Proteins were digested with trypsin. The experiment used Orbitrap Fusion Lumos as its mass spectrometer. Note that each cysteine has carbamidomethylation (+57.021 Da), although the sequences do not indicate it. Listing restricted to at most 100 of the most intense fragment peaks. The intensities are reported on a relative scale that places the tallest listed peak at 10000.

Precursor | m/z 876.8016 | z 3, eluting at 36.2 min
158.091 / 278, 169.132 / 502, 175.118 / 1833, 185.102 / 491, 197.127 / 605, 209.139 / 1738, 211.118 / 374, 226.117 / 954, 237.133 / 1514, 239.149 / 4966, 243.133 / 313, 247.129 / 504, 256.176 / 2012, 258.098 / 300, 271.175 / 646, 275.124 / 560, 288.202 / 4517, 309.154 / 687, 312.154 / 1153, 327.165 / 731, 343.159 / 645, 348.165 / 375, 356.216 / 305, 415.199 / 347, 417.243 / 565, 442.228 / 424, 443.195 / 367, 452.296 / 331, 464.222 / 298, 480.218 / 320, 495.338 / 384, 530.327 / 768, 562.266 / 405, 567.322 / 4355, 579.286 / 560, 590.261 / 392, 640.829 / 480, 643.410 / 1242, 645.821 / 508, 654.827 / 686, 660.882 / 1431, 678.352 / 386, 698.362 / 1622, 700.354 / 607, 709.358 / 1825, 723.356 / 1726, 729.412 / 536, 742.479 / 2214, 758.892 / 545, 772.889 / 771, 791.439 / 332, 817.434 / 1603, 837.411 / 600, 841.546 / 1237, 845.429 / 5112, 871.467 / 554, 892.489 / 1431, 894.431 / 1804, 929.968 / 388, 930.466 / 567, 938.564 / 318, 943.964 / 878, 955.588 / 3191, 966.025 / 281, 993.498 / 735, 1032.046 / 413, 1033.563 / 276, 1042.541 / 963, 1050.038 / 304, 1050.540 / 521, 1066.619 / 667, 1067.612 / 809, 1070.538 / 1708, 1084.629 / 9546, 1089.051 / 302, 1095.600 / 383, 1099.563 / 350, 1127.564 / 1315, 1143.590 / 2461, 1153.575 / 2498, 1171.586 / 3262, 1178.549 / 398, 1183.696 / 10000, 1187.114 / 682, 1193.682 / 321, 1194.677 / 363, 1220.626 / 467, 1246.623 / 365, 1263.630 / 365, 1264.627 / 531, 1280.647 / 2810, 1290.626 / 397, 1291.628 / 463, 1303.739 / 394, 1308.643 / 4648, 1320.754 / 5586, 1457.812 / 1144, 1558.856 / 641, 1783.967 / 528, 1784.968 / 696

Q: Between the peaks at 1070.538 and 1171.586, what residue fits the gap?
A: The distance between the peaks is 101.048, which fits the residue mass of threonine (T), 101.048.

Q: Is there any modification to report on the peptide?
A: Modifications to report: none.

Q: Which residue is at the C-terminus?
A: The residue is arginine (R).

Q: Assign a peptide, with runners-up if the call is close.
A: VRPVDMFPQTHHVENVVLLELR
Conf.: 0.99
Alternative assignments: none close

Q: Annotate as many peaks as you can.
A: y1-NH3 158.091; PV-CO internal 169.132; y1 175.118; PV internal 197.127; HV-CO internal 209.139; PQ internal 226.117; HV internal 237.133; b2-NH3 239.149; LE internal 243.133; HH-CO internal 247.129; b2 256.176; y2-NH3 271.175; HH internal 275.124; y2 288.202; PQT-H2O internal 309.154; PVD internal 312.154; PQT internal 327.165; VEN internal 343.159; LLE internal 356.216; y3 417.243; VENV internal 442.228; PVDM internal 443.195; b4 452.296; PQTH internal 464.222; HVEN internal 480.218; y4 530.327; b5 567.322; PVDMF internal 590.261; y5 643.410; b11-H2O 2+ 645.821; b11 2+ 654.827; y11 2+ 660.882; b6 698.362; PQTHHV internal 700.354; b12 2+ 723.356; y12 2+ 729.412; y6 742.479; b13 2+ 772.889; a7 817.434; b14 2+ 837.411; y7 841.546; b7 845.429; y15 2+ 892.489; b15 2+ 894.431; y8-NH3 938.564; b16 2+ 943.964; y8 955.588; y16 2+ 966.025; b17 2+ 993.498; a9 1042.541; b18 2+ 1050.038; b18 2+ isotope 1050.540; y9-H2O 1066.619; y9-NH3 1067.612; b9 1070.538; y9 1084.629; y18 2+ 1089.051; a10 1143.590; b10-H2O 1153.575; b10 1171.586; y10 1183.696; y20 2+ 1187.114; a11 1280.647; b11-H2O 1290.626; b11-NH3 1291.628; y11-NH3 1303.739; b11 1308.643; y11 1320.754; y12 1457.812; y13 1558.856; y15 1783.967; y15 isotope 1784.968

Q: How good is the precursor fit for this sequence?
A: The expected m/z is 876.8075, making the error -6.7 ppm.

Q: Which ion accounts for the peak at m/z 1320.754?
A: The peak at m/z 1320.754 is y11: the last 11 residues (HVENVVLLELR), charge 1+.

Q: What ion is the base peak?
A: Assignment for m/z 1183.696: y10, i.e. the last 10 residues (VENVVLLELR), charge 1+.